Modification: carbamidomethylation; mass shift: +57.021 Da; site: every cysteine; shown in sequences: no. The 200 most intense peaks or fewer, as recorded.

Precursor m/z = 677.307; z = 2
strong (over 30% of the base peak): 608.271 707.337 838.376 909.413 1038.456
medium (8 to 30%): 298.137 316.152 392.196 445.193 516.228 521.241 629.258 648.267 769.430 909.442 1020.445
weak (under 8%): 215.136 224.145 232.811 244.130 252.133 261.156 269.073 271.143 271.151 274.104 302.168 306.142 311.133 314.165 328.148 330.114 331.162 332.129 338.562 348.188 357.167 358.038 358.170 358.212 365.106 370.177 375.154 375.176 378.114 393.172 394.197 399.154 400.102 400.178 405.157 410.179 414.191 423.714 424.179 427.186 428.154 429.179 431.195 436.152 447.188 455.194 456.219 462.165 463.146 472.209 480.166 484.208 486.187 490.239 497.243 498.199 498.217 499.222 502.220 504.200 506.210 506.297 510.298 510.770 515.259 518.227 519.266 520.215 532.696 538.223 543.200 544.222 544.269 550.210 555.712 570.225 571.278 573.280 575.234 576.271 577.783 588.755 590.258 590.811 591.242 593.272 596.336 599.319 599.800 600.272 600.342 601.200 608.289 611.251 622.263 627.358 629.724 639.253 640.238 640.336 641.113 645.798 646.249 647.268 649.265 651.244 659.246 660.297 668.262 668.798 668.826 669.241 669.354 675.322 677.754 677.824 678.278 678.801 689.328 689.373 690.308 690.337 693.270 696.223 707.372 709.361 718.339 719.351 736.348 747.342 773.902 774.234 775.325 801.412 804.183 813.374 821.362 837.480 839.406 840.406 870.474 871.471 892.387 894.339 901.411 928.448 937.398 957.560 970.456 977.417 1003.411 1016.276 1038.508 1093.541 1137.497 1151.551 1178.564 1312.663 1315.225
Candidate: DSIEAMVSEMNK
ID confidence: 0.99
Calculated mass: 1352.5952 Da; Matched intensity: 57%; Bonds covered: 9 of 11; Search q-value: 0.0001; Order taken from the database: D1-S2, N11-K12
What each peak is:
y2+	261.156
y3+	392.196
y4+	521.241
y5+	608.271
y6+	707.337
y7+	838.376
y8+	909.413
y9+	1038.456
y10+	1151.551
y10++	576.271
b3+	316.152
b4+	445.193
b5+	516.228
b6+	647.268
y2-NH3+	244.130
y3-NH3+	375.176
y5-H2O+	590.258
y5-NH3+	591.242
y6-H2O+	689.328
y6-NH3+	690.308
y7-NH3+	821.362
y8-NH3+	892.387
y9-H2O+	1020.445
b3-H2O+	298.137
b4-H2O+	427.186
b5-H2O+	498.217
b6-H2O+	629.258
prec-NH3++	668.798
int(EAM)	332.129
int(EAMV)	431.195
int(MVSE)	447.188
int(SEMN)	462.165

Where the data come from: The peptides come from proteins digested with trypsin. These spectra were measured on timsTOF Pro.